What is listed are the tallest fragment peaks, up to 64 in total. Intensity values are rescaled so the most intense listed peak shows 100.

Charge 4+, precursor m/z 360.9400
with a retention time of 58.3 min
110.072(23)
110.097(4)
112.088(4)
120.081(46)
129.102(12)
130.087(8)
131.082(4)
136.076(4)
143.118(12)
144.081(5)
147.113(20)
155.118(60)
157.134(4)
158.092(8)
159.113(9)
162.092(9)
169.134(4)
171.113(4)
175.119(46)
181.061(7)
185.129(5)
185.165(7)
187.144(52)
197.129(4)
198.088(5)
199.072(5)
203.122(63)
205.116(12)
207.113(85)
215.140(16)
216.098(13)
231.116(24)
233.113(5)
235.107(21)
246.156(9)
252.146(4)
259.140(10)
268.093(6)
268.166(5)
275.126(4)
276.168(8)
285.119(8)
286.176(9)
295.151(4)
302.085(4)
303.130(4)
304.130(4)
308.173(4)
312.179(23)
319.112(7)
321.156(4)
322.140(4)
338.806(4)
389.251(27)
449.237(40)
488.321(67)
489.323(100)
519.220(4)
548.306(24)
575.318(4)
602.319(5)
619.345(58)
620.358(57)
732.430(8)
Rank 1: SFSQSATLAVHHR
Certainty: 99%
Next best: n/a
Formula: C62H97N21O19
Calculated monoisotopic mass: 1439.7270 Da
Mass error: +2.7 ppm
Intensity explained: 39%
Cleavages seen: 8 of 12
Protein: Zinc finger protein 691 (ZNF691, Q5VV52)
Taxon: Homo sapiens
Neutral mass: 1439.731 Da
Marked peaks:
110.072(23) (H immonium)
110.097(4) (?)
112.088(4) (R-NH3 immonium)
120.081(46) (F immonium)
129.102(12) (?)
130.087(8) (?)
131.082(4) (?)
136.076(4) (?)
143.118(12) (?)
144.081(5) (?)
147.113(20) (?)
155.118(60) (?)
157.134(4) (?)
158.092(8) (y1-NH3)
159.113(9) (?)
162.092(9) (?)
169.134(4) (?)
171.113(4) (?)
175.119(46) (y1)
181.061(7) (?)
185.129(5) (?)
185.165(7) (?)
187.144(52) (?)
197.129(4) (?)
198.088(5) (?)
199.072(5) (?)
203.122(63) (?)
205.116(12) (?)
207.113(85) (a2)
215.140(16) (?)
216.098(13) (?)
231.116(24) (?)
233.113(5) (?)
235.107(21) (b2)
246.156(9) (?)
252.146(4) (?)
259.140(10) (?)
268.093(6) (?)
268.166(5) (int(ATL-H2O))
275.126(4) (?)
276.168(8) (?)
285.119(8) (int(SQS-H2O))
286.176(9) (int(ATL))
295.151(4) (y2-NH3)
302.085(4) (?)
303.130(4) (int(SQS))
304.130(4) (b3-H2O)
308.173(4) (int(AVH))
312.179(23) (y2)
319.112(7) (?)
321.156(4) (?)
322.140(4) (b3)
338.806(4) (?)
389.251(27) (?)
449.237(40) (y3)
488.321(67) (?)
489.323(100) (?)
519.220(4) (b5-H2O)
548.306(24) (y4)
575.318(4) (?)
602.319(5) (y5-NH3)
619.345(58) (y5)
620.358(57) (?)
732.430(8) (y6)

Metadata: Organism of origin: Homo sapiens. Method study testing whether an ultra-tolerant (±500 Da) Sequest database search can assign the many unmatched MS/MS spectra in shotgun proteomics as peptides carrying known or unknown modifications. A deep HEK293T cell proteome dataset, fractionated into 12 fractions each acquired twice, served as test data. The digestion used trypsin. For these spectra the fragmentation method was HCD.